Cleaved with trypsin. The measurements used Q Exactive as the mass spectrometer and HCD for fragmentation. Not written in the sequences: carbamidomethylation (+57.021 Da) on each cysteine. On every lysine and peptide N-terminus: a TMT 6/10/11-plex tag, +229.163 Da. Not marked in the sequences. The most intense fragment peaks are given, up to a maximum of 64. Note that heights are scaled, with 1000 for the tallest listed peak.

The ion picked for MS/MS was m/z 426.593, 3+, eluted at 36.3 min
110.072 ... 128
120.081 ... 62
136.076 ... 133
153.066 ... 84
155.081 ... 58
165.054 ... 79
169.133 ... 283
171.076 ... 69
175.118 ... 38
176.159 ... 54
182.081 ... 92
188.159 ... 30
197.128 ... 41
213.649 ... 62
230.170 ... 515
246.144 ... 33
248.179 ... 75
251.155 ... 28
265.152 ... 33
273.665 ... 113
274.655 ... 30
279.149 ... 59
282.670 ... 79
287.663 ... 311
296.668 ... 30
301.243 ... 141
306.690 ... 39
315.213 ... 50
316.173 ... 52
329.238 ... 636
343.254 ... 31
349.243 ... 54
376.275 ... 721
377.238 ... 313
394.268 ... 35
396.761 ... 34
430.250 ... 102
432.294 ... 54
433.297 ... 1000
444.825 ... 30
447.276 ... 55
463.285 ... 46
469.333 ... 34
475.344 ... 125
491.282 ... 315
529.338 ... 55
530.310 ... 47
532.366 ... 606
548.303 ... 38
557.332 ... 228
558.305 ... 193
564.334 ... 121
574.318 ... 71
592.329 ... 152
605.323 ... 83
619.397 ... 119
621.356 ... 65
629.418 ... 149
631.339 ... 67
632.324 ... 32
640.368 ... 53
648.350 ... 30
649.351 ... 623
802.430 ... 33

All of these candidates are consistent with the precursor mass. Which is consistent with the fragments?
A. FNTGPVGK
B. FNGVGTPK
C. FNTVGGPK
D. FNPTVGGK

Candidate A. Matched b and y ions: 9 for A, 4 for B, 4 for C and 4 for D.

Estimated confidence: secure
Ions assigned:
mz,ion
120.081,immonium F
155.081,internal GP
169.133,internal PV-CO
197.128,internal PV
230.170,whole tag
315.213,y4(2+)
349.243,a1
376.275,y1
377.238,b1
433.297,y2
463.285,a2
491.282,b2
532.366,y3
564.334,a3
574.318,b3-H2O
592.329,b3
621.356,a4
629.418,y4
631.339,b4-H2O
632.324,b4-NH3
649.351,b4